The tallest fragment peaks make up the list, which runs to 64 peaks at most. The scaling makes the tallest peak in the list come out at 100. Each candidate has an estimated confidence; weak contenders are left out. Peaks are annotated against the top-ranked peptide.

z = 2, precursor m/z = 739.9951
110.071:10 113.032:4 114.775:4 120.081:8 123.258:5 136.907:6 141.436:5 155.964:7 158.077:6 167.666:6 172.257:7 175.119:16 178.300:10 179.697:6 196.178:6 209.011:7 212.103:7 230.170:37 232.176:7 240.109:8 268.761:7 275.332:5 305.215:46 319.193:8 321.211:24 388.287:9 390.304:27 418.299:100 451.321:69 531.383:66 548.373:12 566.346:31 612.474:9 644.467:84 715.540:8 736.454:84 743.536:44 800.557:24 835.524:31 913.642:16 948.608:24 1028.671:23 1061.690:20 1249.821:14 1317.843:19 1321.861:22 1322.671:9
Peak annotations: 451.32 is y1; 566.35 is y2; 736.45 is y4; 835.52 is y5; 948.61 is y6; 1061.69 is y7; 418.30 is b1; 531.38 is b2; 644.47 is b3; 743.54 is b4; 800.56 is b5; 913.64 is b6; 1028.67 is b7; 390.30 is a1; 715.54 is a4; 305.22 is tag ion
Plausible peptides:
1) (tmtpro)-LLLVGIDK(tmtpro) (0.99)
Modified residues: a TMTpro tag on the N-terminus and a TMTpro tag on K8
Precursor mass error: +1.9 ppm
Precursor neutral mass: 1477.976 Da
Residues the ladder does not order: none

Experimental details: In terms of species, the sample is from Mus musculus. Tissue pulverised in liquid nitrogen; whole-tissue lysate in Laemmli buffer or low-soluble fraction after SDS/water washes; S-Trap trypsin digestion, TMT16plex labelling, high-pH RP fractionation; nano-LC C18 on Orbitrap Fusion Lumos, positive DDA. Sample details: strain: C57BL/6J; genotype: wild type; mixed in run: ages 6, 15, 24 and 30 months. Proteins were cut into peptides with trypsin. The data come from Orbitrap Fusion Lumos.